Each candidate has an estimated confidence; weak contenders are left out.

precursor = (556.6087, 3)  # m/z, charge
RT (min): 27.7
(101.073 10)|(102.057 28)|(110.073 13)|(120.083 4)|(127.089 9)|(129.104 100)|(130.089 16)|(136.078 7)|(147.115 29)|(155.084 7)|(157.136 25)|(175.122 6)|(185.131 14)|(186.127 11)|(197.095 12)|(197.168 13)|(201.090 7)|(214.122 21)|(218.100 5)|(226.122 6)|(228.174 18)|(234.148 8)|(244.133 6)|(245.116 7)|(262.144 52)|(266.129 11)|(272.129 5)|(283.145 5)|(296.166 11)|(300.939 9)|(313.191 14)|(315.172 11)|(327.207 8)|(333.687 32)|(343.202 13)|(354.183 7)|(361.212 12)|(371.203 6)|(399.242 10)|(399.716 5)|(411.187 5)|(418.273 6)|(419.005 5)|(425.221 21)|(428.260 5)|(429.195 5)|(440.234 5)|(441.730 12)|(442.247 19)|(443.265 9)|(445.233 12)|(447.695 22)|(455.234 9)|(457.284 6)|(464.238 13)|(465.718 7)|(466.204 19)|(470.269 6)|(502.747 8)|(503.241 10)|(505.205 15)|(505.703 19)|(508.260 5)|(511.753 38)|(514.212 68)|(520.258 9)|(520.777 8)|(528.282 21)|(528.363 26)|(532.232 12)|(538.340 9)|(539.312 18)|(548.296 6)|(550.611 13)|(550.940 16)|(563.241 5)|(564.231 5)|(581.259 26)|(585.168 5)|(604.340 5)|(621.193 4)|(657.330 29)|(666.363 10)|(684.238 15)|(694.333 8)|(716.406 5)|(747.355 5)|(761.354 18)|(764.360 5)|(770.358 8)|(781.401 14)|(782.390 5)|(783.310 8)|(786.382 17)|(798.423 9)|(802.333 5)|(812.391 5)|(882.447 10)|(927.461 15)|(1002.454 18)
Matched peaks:
y1 +K	147.115
y5	666.363
y5++	333.687
y6 +D	781.401
y7 +T	882.447
y7++	441.730
b3 +REL	399.242
b4 +E	528.282
b5 +E	657.330
b6 +E	786.382
b8 +TD	1002.454
b12++	761.354
y1-H2O	129.104
y1-NH3	130.089
y6-NH3	764.360
y12-H2O++	747.355
parent-H2O+++	550.611
parent-NH3+++	550.940
imm. E	102.057
imm. Y	136.078
ID: RELEEETDYRAEK
Confidence in the match: 0.99
Mods: none | Elemental formula: C69H110N20O28 | Error: +14.6 ppm | Residues the ladder does not order: R1-L3, Y9-E12
Further peaks fit a co-eluting peptide: ALEGHADLASK, charge 2, m/z 556.30; its peaks: b2 185.131, y2 234.148, y4 418.273, b5 508.260, y6 604.340, y8 798.423, y9 927.461

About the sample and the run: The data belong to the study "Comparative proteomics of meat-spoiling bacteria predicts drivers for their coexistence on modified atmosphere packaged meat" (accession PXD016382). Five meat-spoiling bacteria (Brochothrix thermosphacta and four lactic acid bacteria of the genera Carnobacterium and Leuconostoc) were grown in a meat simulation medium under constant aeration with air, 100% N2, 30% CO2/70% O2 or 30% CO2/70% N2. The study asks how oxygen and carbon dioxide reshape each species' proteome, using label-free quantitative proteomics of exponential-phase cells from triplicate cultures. Experimental condition: material: bacterial cells; medium: meat simulation medium; time: exponential growth phase. The protease used was trypsin. Fragmentation by HCD; spectra measured on Q Exactive HF-X.